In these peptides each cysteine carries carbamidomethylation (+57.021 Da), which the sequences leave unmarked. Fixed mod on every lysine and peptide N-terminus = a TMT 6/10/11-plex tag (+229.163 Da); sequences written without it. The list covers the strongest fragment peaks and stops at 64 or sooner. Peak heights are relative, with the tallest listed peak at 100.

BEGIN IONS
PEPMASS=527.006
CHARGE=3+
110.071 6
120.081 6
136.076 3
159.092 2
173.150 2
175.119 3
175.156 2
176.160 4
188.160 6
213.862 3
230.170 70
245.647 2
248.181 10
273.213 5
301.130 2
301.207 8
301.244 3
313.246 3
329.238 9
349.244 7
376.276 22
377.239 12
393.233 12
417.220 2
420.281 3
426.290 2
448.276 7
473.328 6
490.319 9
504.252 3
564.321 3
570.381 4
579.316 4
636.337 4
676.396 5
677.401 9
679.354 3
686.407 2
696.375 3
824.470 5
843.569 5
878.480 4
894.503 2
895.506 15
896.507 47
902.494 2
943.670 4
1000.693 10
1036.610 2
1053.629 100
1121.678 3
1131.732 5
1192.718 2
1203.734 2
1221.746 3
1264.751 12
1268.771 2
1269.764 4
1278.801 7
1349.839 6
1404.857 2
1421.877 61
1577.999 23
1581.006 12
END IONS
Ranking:
1. AFMGPLKK (fairly confident)
Mods: only the fixed ones; Molecular formula: C66[13C]12H130N13[15N]3O15S; Explained intensity: 26%; Bond coverage: 5 of 7; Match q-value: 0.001; From protein: Large ribosomal subunit protein uL3 (RPL3, P39023); Residues whose order the peaks leave open: P5-K7
Assigned peaks: tag ion at 230.170, y_1 at 376.276, y_5 at 1000.693, b_1 at 301.207, b_2 at 448.276, y_7 at 1278.801, imm F at 120.081, y_6 at 1131.732, a_1 at 273.213, y_4 at 943.670, b_4 at 636.337, b_3 at 579.316, a_2 at 420.281, b_7 at 1203.734

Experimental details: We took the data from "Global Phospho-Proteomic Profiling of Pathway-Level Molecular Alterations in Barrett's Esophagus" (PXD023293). This sample is of Homo sapiens origin. The sample: material: esophageal biopsy; multiplexed: Barrett's esophagus, paired adjacent normal and non-Barrett's control biopsies. Enzyme used for proteolysis: trypsin. Recorded on Q Exactive HF-X. These are deconvoluted peaks, so an ion of higher charge, the precursor included, can appear at its 1+ m/z.